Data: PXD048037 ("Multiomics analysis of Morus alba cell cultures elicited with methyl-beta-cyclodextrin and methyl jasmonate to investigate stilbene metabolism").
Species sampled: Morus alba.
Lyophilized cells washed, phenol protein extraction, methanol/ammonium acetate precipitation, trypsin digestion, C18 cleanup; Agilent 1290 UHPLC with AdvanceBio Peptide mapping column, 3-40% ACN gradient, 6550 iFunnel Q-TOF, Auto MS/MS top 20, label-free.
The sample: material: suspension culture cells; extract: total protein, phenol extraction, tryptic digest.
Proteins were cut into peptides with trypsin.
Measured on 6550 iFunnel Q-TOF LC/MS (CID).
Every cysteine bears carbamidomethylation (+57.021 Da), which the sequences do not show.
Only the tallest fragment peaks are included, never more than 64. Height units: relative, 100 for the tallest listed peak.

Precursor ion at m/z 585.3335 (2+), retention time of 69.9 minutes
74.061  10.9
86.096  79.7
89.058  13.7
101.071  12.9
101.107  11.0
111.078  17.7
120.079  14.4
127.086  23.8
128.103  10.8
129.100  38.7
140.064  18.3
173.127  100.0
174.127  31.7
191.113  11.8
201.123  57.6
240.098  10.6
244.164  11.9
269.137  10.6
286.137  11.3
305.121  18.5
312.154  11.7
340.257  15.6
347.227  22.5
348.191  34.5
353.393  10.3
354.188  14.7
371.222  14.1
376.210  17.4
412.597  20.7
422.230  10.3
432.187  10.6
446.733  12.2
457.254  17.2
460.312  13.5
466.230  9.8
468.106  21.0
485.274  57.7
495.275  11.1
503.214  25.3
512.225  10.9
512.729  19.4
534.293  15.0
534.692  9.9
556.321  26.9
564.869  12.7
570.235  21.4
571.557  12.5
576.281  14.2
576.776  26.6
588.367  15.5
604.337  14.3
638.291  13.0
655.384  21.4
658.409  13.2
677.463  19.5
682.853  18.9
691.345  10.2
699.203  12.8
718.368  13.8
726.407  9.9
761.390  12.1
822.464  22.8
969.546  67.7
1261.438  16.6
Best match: TVFAYQISLK
ID confidence: 98%
Alternatives: none found
Modified residues: none; Elemental formula: C56H88N12O15; Theoretical neutral mass: 1168.6492 Da; Mass error: +2.8 ppm; Share of listed intensity explained: 40%; Bonds covered: 5 of 9; Protein: RNA-binding protein 39 (L484_008358, W9S5F8); Order not fixed by the main ion series: T1-V2, A4-Y5, S8-K10
Peak assignments: {"347.227": "y3", "460.312": "y4", "588.367": "y5", "822.464": "y7", "969.546": "y8", "485.274": "y8++", "201.123": "b2", "348.191": "b3", "74.061": "a1", "173.127": "a2", "86.096": "immonium L/I", "101.071": "immonium Q", "101.107": "immonium K", "120.079": "immonium F"}